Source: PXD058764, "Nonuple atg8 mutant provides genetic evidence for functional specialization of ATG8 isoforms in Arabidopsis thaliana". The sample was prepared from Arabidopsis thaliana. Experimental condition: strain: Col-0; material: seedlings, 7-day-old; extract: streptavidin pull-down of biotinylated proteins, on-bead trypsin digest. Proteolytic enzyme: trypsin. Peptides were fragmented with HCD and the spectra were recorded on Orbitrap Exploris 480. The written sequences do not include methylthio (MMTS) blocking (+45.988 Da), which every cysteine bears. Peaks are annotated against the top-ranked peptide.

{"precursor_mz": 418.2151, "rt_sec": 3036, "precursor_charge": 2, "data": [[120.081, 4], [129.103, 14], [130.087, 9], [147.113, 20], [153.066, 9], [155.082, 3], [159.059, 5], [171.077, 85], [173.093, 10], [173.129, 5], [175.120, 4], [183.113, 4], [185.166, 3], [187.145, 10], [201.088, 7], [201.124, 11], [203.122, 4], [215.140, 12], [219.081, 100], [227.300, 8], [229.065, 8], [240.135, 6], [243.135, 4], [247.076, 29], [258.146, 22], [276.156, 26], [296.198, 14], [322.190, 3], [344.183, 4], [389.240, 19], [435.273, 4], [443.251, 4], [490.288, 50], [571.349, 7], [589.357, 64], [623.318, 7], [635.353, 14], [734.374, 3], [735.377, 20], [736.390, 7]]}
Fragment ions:
* 147.113 = y1
* 276.156 = y2
* 389.240 = y3
* 490.288 = y4
* 589.357 = y5
* 247.076 = b2
* 129.103 = y1-H2O
* 130.087 = y1-NH3
* 258.146 = y2-H2O
* 571.349 = y5-H2O
* 229.065 = b2-H2O
* 219.081 = a2
* 173.129 = VT-CO internal
* 183.113 = VT-H2O internal
* 187.145 = TL-CO internal
* 201.124 = VT internal
* 215.140 = TL internal
* 243.135 = LE internal
* 344.183 = TLE internal
* 443.251 = VTLE internal
Suggested sequence: DMVTLEK (99%)
Mods: none; Molecular formula: C35H62N8O13S; Error: -0.1 ppm; Matched intensity: 66%; Bonds covered: 5 of 6; Observed mass: 834.416 Da; Order not fixed by the main ion series: D1-M2